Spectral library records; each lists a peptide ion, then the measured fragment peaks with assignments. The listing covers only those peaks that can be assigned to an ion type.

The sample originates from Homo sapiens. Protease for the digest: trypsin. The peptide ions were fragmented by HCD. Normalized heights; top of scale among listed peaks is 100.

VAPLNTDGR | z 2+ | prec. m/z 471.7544
m/z 143.1182 | y 20 | id a2
m/z 171.1132 | y 14 | id b2
m/z 175.1193 | y 27 | id y1
m/z 232.1409 | y 27 | id y2
m/z 386.7021 | y 100 | id y7++
m/z 448.2163 | y 11 | id y4
m/z 562.2593 | y 85 | id y5
m/z 675.3434 | y 48 | id y6
m/z 772.3963 | y 56 | id y7
How sure: near certain

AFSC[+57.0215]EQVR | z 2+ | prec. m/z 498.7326
m/z 120.0812 | y 47 | id immonium F
m/z 133.0434 | y 1 | id immonium C(cam)
m/z 175.1195 | y 9 | id y1
m/z 191.1185 | y 63 | id a2
m/z 207.1134 | y 3 | id internal FS-CO
m/z 219.1135 | y 18 | id b2
m/z 220.0757 | y 2 | id internal SC[+57.0215]-CO
m/z 235.1084 | y 3 | id internal FS
m/z 248.0707 | y 5 | id internal SC[+57.0215]
m/z 274.1881 | y 4 | id y2
m/z 306.1458 | y 2 | id b3
m/z 337.1591 | y 1 | id y5-H2O++
m/z 346.1645 | y 6 | id y5++
m/z 377.1136 | y 1 | id internal SC[+57.0215]E
m/z 380.6752 | y 2 | id y6-H2O++
m/z 385.2207 | y 1 | id y3-NH3
m/z 389.6805 | y 4 | id y6++
m/z 402.2473 | y 10 | id y3
m/z 418.1406 | y 1 | id internal C[+57.0215]EQ
m/z 454.2098 | y 5 | id y7-H2O++
m/z 463.2151 | y 2 | id y7++
m/z 489.7285 | y 3 | id precursor-H2O++
m/z 505.1729 | y 2 | id internal SC[+57.0215]EQ
m/z 513.2797 | y 2 | id y4-H2O
m/z 531.2904 | y 22 | id y4
m/z 691.3213 | y 25 | id y5
m/z 760.3426 | y 4 | id y6-H2O
m/z 761.3306 | y 2 | id y6-NH3
m/z 778.3535 | y 100 | id y6
m/z 925.4218 | y 3 | id y7
How sure: near certain

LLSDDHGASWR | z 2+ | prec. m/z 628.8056
m/z 175.1192 | y 12 | id y1
m/z 199.1808 | y 56 | id a2
m/z 227.1758 | y 23 | id b2
m/z 357.1783 | y 17 | id y6++
m/z 414.6922 | y 15 | id y7++
m/z 448.2312 | y 8 | id y3
m/z 472.2058 | y 14 | id y8++
m/z 506.7167 | y 12 | id y9-H2O++
m/z 515.7219 | y 97 | id y9++
m/z 519.2687 | y 9 | id y4
m/z 563.2584 | y 8 | id y10-H2O++
m/z 572.2640 | y 54 | id y10++
m/z 576.2901 | y 45 | id y5
m/z 619.7949 | y 52 | id precursor-H2O++
m/z 653.3267 | y 7 | id a6
m/z 681.3214 | y 8 | id b6
m/z 713.3492 | y 40 | id y6
m/z 828.3763 | y 16 | id y7
m/z 943.4030 | y 19 | id y8
m/z 1030.4352 | y 100 | id y9
How sure: near certain